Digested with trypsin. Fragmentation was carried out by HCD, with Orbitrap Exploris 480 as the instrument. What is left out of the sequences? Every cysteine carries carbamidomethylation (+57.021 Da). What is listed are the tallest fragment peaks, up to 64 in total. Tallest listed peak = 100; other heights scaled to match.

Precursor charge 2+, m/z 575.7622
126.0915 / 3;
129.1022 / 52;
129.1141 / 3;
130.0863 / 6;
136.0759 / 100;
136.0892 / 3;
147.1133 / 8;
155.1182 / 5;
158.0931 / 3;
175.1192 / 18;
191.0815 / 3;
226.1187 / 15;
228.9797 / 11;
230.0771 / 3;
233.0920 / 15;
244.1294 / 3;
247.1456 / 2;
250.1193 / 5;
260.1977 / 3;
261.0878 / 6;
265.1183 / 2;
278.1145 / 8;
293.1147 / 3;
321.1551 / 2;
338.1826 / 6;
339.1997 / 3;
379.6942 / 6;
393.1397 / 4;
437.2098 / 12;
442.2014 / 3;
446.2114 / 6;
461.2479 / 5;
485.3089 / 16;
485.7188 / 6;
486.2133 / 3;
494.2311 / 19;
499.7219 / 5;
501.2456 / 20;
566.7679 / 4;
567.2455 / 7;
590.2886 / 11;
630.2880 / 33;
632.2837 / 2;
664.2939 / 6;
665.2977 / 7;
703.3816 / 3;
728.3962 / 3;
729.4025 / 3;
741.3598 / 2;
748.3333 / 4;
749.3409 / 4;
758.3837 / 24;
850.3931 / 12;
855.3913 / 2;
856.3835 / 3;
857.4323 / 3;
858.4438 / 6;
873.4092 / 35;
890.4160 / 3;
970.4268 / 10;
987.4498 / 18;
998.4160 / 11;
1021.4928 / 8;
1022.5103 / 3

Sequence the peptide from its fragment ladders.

At charge 2+, a precursor m/z of 575.7622 gives a neutral mass of 1149.510 Da.

y series (read from the C-terminus; start 19.018, water plus a proton):
y1 175.1192: +156.1014 = R
y2 338.1826: +163.0634 = Y
y3 501.2456: +163.0630 = Y
y4 630.2880: +129.0424 = E
y5 758.3837: +128.0957 = K
y6 873.4092: +115.0255 = D
y7 987.4498: +114.0406 = N
Gap between the last y ion and the whole peptide (MH+): 163.07 = Y

Starting from a proton (1.007), the b series reads from the N-terminus:
b2 278.1145: +277.1072 = maybe N + Y; order not shown
b3 393.1397: +115.0252 = D

Assigned peptide YNDKEYYR, theoretical mass 1149.509 Da.

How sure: almost certain, 99%
Peak annotations: 129.1141 (Imm-R) | 136.0759 (Imm-Y) | 158.0931 (y1-NH3) | 175.1192 (y1) | 230.0771 (internal ND) | 244.1294 (internal DK) | 250.1193 (a2) | 261.0878 (b2-NH3) | 265.1183 (internal EY-CO) | 278.1145 (b2) | 293.1147 (internal EY) | 321.1551 (y2-NH3) | 338.1826 (y2) | 379.6942 (y5(2+)) | 393.1397 (b3) | 437.2098 (y6(2+)) | 485.7188 (y7-NH3(2+)) | 494.2311 (y7(2+)) | 501.2456 (y3) | 567.2455 (precursor-NH3(2+)) | 630.2880 (y4) | 741.3598 (y5-NH3) | 758.3837 (y5) | 855.3913 (y6-H2O) | 856.3835 (y6-NH3) | 873.4092 (y6) | 970.4268 (y7-NH3) | 987.4498 (y7)